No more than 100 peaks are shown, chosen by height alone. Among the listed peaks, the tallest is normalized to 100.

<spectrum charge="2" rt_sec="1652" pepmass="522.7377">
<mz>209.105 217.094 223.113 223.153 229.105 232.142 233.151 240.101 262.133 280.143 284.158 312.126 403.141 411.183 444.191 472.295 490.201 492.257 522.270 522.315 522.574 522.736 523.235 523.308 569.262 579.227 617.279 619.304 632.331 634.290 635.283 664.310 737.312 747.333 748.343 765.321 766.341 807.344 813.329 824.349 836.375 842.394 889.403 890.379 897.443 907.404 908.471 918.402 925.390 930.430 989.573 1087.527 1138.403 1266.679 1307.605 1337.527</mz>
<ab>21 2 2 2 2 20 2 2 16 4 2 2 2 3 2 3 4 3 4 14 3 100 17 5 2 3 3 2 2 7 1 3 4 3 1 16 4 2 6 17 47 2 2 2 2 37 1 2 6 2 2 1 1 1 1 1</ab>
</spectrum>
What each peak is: 232.142 = y2+ +GR, 634.290 = y5+ +WTD, 765.321 = y6+ +M, 836.375 = y7+ +A, 907.404 = y8+ +A, 209.105 = b2+ +HA, 280.143 = b3+ +A, 411.183 = b4+ +M, 813.329 = b7+ +WTD, 617.279 = y5-NH3+, 747.333 = y6-H2O+, 889.403 = y8-H2O+, 890.379 = y8-NH3+, 262.133 = b3-H2O+, 522.736 = precursor++, 523.235 = precursor++ 13C
Peptide call: HAAMWTDGR [99%]
Formula: C44H65N15O13S
Intensity explained: 72%
Residues whose order the peaks leave open: W5-D7, G8-R9

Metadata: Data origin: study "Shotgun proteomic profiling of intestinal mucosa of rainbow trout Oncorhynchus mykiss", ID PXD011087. Species: Oncorhynchus mykiss. Sample details: material: posterior intestinal mucosa; treatment: Yersinia ruckeri biotype 2 (A7959-11) bath exposure; time: 3 days post exposure; extract: FASP tryptic digest. enzyme=trypsin. Measured on TripleTOF 5600.